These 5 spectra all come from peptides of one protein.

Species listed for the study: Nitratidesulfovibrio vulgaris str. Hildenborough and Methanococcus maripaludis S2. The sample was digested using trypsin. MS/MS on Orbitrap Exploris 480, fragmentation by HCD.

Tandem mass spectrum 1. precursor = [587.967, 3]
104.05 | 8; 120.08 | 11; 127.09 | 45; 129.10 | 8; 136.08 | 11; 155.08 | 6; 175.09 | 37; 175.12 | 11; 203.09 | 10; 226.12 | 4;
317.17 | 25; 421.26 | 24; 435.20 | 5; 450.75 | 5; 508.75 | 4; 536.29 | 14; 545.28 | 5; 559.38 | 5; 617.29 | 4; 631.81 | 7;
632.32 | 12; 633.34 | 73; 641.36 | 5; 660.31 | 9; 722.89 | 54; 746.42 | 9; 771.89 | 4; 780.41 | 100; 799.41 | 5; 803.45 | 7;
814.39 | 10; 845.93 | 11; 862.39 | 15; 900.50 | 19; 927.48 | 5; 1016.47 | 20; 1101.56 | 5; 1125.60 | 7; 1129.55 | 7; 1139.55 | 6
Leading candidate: AMDYRPQPGLPDVFR (0.99)
Assignments:
ion	m/z
y13(2+)	780.41
y5	633.34
y12(2+)	722.89
PG-CO internal	127.09
a2	175.09
y5(2+)	317.17
y3	421.26
b9	1016.47
y8	900.50
b7	862.39
y4	536.29
y14(2+)	845.93
imm Y	136.08
y1	175.12
imm F	120.08
b2	203.09
imm M	104.05
b10	1129.55
y10	1125.60
y7	803.45
PG internal	155.08
y8(2+)	450.75
YRPQ internal	545.28
DYR internal	435.20
y11(2+)	641.36
PQ internal	226.12
y13-NH3(2+)	771.89

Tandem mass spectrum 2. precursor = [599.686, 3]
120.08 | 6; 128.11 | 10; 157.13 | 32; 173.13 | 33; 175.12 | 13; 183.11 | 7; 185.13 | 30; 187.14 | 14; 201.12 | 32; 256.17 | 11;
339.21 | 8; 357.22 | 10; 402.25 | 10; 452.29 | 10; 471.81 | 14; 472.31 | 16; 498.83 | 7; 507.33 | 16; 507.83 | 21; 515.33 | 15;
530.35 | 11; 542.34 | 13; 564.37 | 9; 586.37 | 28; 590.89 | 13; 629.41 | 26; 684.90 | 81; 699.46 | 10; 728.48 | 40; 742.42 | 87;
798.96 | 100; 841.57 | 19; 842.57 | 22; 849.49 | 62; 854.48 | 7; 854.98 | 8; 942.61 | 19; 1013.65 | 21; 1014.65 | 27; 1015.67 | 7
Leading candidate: VTIDGLDRDLLALLNR (0.99)
Assignments:
ion	m/z
y14(2+)	798.96
y13(2+)	742.42
y12(2+)	684.90
y15(2+)	849.49
a2	173.13
LA-CO internal	157.13
b2	201.12
LA internal	185.13
y5	586.37
y4	515.33
y9(2+)	542.34
y1	175.12
y3	402.25
y6	699.46
b2-H2O	183.11

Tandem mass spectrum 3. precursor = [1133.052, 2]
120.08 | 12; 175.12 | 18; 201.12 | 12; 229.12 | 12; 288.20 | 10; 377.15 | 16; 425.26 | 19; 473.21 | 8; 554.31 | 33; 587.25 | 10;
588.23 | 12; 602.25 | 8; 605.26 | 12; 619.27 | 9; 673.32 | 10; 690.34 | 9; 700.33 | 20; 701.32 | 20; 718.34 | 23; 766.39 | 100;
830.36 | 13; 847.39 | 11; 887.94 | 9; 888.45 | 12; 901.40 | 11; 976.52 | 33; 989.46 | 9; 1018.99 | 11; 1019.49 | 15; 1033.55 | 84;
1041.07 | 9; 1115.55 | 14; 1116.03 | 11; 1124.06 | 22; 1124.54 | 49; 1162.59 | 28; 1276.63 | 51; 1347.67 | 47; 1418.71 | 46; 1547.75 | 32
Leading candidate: EVFDNLEAANEGPLPDEHLR (0.99)
Assignments:
ion	m/z
y6	766.39
y9	1033.55
y11	1276.63
p-NH3(2+)	1124.54
y12	1347.67
y13	1418.71
y4	554.31
y8	976.52
y14	1547.75
y10	1162.59
b6	718.34
b6-NH3	701.32
b6-H2O	700.33
y3	425.26
y1	175.12
FDN internal	377.15
y18(2+)+i	1019.49
b7-NH3	830.36
imm F	120.08
b5-NH3	588.23
a2	201.12
b5	605.26
y16(2+)+i	888.45
b2	229.12
y18(2+)	1018.99
b8-NH3	901.40
b7	847.39
y2	288.20
b5-H2O	587.25
b9	989.46
y16(2+)	887.94
b4-H2O	473.21

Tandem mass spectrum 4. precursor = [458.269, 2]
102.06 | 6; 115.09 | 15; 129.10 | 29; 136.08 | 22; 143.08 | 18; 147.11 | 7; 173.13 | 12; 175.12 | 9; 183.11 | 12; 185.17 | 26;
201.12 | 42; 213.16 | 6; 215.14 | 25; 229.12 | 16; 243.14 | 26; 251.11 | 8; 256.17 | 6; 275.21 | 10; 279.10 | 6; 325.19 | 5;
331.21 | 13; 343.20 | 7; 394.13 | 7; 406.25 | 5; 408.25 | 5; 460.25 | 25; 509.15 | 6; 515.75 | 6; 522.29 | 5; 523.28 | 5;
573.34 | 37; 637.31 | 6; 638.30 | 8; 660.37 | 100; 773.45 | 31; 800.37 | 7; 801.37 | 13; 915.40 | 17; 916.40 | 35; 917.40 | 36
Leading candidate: AALSLEVGR (0.99)
Assignments:
ion	m/z
y6	660.37
y5	573.34
y7	773.45
y4	460.25
b2	143.08
a2	115.09
y3	331.21
y1	175.12
b4	343.20
imm E	102.06
b3	256.17
b4-H2O	325.19

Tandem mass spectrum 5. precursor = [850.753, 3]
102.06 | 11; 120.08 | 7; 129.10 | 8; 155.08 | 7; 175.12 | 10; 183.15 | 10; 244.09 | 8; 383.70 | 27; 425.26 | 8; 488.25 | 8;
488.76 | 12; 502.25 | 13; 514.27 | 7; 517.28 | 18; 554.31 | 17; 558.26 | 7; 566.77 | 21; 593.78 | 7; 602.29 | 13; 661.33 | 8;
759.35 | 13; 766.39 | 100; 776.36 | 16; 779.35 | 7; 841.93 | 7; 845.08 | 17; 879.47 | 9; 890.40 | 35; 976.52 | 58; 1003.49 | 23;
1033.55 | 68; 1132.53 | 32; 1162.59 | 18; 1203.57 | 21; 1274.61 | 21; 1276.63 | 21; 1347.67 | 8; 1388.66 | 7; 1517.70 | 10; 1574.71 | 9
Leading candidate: EREVFDNLEAANEGPLPDEHLR (0.98)
Assignments:
ion	m/z
y6	766.39
y9	1033.55
y8	976.52
b7	890.40
b9	1132.53
y6(2+)	383.70
b8	1003.49
b11	1274.61
b9(2+)	566.77
b10	1203.57
y11	1276.63
y10	1162.59
y9(2+)	517.28
y4	554.31
p-NH3(3+)	845.08
b6	776.36
b10(2+)	602.29
b13(2+)	759.35
b8(2+)	502.25
y8(2+)	488.76
a1	102.06
y1	175.12
b13	1517.70
b14	1574.71
y7	879.47
b5	661.33
y3	425.26
y12	1347.67
NE internal	244.09
b9-NH3(2+)	558.26
GP internal	155.08
b12	1388.66
b10-NH3(2+)	593.78
imm F	120.08
b4	514.27
b14-NH3(2+)	779.35

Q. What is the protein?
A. Bifunctional chorismate mutase/prephenate dehydratase (DVU_0462, Q72EV6, Nitratidesulfovibrio vulgaris).

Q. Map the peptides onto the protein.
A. VTIDGLDRDLLALLNR (23-38), AALSLEVGR (40-48), EREVFDNLEAANEGPLPDEHLR (63-84), EVFDNLEAANEGPLPDEHLR (65-84), AMDYRPQPGLPDVFR (124-138).

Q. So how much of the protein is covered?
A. 62 out of 391 residues (16%).